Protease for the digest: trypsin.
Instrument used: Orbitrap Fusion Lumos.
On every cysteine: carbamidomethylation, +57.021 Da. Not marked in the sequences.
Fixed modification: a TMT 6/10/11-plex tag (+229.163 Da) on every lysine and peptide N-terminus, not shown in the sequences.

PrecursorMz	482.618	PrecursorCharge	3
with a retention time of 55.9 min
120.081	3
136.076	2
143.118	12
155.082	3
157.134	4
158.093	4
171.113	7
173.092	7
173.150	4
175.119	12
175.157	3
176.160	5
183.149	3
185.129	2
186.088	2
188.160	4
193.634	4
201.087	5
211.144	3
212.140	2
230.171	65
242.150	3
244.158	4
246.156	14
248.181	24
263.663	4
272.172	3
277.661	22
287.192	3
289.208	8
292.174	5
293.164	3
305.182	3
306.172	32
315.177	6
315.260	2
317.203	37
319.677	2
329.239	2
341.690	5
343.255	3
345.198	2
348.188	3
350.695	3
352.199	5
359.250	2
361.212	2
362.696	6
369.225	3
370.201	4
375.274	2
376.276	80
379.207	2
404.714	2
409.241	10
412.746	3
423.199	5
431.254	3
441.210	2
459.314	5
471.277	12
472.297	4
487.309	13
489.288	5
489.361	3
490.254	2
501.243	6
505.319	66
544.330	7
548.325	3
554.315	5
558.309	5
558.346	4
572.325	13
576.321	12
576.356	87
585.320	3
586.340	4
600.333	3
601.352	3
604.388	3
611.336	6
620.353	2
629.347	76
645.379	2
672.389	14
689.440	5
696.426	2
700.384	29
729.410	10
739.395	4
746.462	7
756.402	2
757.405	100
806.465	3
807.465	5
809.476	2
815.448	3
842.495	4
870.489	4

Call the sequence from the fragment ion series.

In neutral form, the 3+ precursor at m/z 482.618 has a mass of 1444.832 Da.

The y series goes from the C-terminus, and its starting value is water plus a proton (19.018):
y1 376.276: +357.258 = K(+229.16)
y2 505.319: +129.043 = E
y3 576.356: +71.037 = A
y4 689.440: +113.084 = L/I
y5 746.462: +57.022 = G
Delta (MH+ - last y): 699.38 = a gap, left open

Starting from a proton (1.007), the b series reads from the N-terminus:
b1 317.203: +316.196 = S with the terminal +229.16
b3 471.277: +154.074 = a gap that fits G + P (order open)
b4 572.325: +101.048 = T
b5 629.347: +57.022 = G
b6 700.384: +71.037 = A
b7 757.405: +57.021 = G
b8 870.489: +113.084 = L/I
From the end of the b ladder to the whole peptide (MH+, less water): 557.34 = a gap, left open

What the steps support is S(154.074 Da)TGAGLAEK; they leave the rest open. I and L are not distinguished.

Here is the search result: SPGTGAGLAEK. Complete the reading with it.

154.074 Da is PG, whose residues add up to 154.074.
Calculated mass 1444.829 Da; observed 1444.832 Da.

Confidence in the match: 0.99
Fragment ions:
143.118 int(GL-CO)
155.082 int(PG)
157.134 int(LA-CO)
171.113 int(GL)
173.092 int(AE-CO)
185.129 int(LA)
186.088 int(GAG)
201.087 int(AE)
230.171 tag ion
242.150 int(AGL)
244.158 y2-H2O^2
289.208 a1
317.203 b1
359.250 y1-NH3
376.276 y1
441.210 int(PGTGAG)
471.277 b3
487.309 y2-H2O
505.319 y2
544.330 a4
554.315 b4-H2O
558.346 y3-H2O
572.325 b4
576.356 y3
601.352 a5
611.336 b5-H2O
629.347 b5
672.389 a6
689.440 y4
700.384 b6
729.410 a7
739.395 b7-H2O
746.462 y5
757.405 b7
842.495 a8
870.489 b8